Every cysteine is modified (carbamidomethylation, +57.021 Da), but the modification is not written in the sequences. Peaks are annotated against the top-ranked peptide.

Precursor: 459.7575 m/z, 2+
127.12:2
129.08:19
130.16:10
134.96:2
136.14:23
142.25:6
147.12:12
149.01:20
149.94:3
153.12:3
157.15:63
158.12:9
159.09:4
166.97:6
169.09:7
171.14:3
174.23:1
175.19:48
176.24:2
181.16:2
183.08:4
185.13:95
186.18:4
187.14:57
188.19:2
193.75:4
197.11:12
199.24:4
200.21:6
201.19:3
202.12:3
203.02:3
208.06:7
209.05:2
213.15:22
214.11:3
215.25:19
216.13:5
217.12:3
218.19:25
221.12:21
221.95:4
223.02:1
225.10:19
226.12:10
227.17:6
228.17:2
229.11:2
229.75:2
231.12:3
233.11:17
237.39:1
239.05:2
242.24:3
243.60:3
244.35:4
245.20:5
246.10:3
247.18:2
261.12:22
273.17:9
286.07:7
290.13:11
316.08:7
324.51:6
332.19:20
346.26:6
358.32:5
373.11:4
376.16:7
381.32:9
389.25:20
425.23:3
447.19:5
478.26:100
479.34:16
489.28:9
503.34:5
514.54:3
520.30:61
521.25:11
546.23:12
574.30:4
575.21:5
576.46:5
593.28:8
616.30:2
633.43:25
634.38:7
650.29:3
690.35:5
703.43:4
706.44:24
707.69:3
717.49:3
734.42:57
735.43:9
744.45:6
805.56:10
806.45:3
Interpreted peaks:
175.19 → y1
290.13 → y2
389.25 → y3
520.30 → y4
633.43 → y5
734.42 → y6
185.13 → b2
744.45 → b7
273.17 → y2-NH3
616.30 → y5-NH3
381.32 → b4-H2O
157.15 → a2 or y1-H2O
521.25 → y4 13C
634.38 → y5 13C
735.43 → y6 13C
Rank 1: ALTLMVDR (99%)
Calculated mass: 917.5004 Da; Precursor mass error: +0.0 ppm; Bond coverage: 6 of 7; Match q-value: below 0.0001; Observed mass: 917.500 Da

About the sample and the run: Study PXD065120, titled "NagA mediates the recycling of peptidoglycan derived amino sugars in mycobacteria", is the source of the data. Biological source: Mycolicibacterium smegmatis. Sample conditions: material: whole cells; medium: Middlebrook 7H9; time: mid-exponential phase (OD600 0.8); genotype: wild type. Protease used: trypsin. Acquired on Orbitrap Fusion. Fragments were measured at unit resolution, so match them within 0.5 m/z.